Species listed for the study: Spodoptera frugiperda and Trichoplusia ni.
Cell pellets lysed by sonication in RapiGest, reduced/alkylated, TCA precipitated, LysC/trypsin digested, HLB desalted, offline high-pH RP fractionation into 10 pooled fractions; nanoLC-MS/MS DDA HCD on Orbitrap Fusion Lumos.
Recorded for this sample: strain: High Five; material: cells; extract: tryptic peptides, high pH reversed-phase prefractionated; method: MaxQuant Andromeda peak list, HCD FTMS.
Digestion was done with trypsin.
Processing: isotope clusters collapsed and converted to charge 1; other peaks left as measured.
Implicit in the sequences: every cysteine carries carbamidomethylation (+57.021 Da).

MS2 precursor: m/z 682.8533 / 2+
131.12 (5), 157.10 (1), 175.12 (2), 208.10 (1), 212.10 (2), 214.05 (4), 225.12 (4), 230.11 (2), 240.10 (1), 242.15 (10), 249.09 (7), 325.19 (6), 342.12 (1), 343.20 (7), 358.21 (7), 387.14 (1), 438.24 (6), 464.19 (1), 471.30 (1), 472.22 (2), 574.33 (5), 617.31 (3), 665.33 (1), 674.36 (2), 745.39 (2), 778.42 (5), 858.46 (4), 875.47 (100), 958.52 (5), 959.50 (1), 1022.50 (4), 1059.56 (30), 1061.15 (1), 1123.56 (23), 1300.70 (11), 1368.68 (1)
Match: IQTM[+15.9949]PGFANTLR, 99%
Chemical formula: C59H97N17O18S | Theoretical neutral mass: 1363.6918 Da | Share of listed intensity explained: 82% | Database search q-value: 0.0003 | Protein: Phosphate carrier protein, mitochondrial (LOC113492332, A0A7E5VBD8) | Position in protein: 183-194 | Protein's organism: Trichoplusia ni | Order not fixed by the main ion series: I1-Q2, G6-F7, A8-L11
Annotation: 175.12 = y1, 212.10 = internal-QT-H2O, 225.12 = b2-NH3, 230.11 = internal-QT, 242.15 = b2, 249.09 = internal-TM[+15.9949], 325.19 = b3-H2O, 343.20 = b3, 438.24 = y8++, 472.22 = b4-H2O, 574.33 = y5, 617.31 = y11-H2O++, 778.42 = y7, 875.47 = y8, 958.52 = y9-CH4SO, 1022.50 = y9, 1059.56 = y10-CH4SO, 1123.56 = y10